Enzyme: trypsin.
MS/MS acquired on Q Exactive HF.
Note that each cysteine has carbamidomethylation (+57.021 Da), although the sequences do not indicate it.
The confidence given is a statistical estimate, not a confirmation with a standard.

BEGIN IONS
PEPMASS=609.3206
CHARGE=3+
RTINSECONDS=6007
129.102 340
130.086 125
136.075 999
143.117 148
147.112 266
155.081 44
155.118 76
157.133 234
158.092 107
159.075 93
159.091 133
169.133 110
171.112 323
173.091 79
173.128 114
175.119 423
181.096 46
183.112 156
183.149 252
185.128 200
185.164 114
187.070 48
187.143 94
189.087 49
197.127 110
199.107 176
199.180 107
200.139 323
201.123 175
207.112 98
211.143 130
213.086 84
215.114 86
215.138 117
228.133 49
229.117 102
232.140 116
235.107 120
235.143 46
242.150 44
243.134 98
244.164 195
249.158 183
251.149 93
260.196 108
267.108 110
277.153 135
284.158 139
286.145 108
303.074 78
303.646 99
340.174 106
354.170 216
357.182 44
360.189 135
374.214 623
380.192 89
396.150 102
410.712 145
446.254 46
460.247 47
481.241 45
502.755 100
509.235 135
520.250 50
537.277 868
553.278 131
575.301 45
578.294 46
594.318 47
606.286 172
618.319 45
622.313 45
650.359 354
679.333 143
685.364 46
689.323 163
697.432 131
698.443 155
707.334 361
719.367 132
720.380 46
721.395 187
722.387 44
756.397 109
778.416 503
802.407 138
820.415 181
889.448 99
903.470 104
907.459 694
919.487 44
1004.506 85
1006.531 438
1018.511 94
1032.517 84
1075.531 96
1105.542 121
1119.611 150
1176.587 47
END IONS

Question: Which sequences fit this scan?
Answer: TPLEEHLVEGALYAAGR (prob. 98%)

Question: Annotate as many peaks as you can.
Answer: {"136.075": "imm. Y", "157.133": "int(AL-CO)", "158.092": "y1-NH3+", "159.075": "int(EG-CO)", "171.112": "a2+", "175.119": "y1+", "181.096": "b2-H2O+", "183.149": "int(PL-CO)", "185.128": "int(AL)", "187.070": "int(EG)", "199.107": "b2+", "201.123": "int(VE-CO)", "207.112": "int(YA-CO)", "211.143": "int(PL)", "215.114": "y2-NH3+", "215.138": "int(LE-CO)", "229.117": "int(VE)", "232.140": "y2+", "235.107": "int(YA)", "242.150": "int(GAL)", "243.134": "int(LE)", "249.158": "int(LY-CO)", "251.149": "int(HL)", "267.108": "int(EH)", "277.153": "int(LY)", "354.170": "b6++", "374.214": "y4+", "380.192": "int(EHL)", "396.150": "int(EEH)", "410.712": "b7++", "460.247": "b8++", "509.235": "int(LEEH)", "520.250": "y5-NH3+", "537.277": "y5+", "553.278": "b10++", "606.286": "int(PLEEH)", "650.359": "y6+", "689.323": "b6-H2O+", "707.334": "b6+", "719.367": "int(PLEEHL)", "721.395": "y7+", "778.416": "y8+", "802.407": "b7-H2O+", "820.415": "b7+", "889.448": "y9-H2O+", "907.459": "y9+", "919.487": "b8+", "1006.531": "y10+", "1105.542": "b10+", "1119.611": "y11+", "1176.587": "b11+"}

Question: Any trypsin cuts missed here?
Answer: No site was missed.

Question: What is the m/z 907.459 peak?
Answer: Identity of m/z 907.459: y9+ - the last 9 residues (EGALYAAGR), charge 1+.

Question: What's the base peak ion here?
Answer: The signal at m/z 136.075 is annotated imm. Y: the immonium ion of tyrosine.